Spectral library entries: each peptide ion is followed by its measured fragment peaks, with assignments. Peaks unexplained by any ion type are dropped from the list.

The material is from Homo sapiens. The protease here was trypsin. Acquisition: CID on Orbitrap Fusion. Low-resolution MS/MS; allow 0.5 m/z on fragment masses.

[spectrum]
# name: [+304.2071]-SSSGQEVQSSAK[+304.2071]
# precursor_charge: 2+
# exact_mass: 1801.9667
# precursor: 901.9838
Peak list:
1. 1194.6 23 <b9>
2. 1107.5 39 <b8>
3. 1090.6 22 <b8-NH3>
4. 1052.6 100 <y7>
5. 979.5 49 <b7>
6. 923.6 35 <y6>
7. 892.9 53 <precursor-H2O++>
8. 881.4 32 <b6 isotope>
9. 880.4 54 <b6>
10. 807.5 42 <y5-NH3>
11. 751.5 22 <b5>
12. 696.5 52 <y4>
13. 451.3 43 <y1 or a2>
Estimated confidence: 99%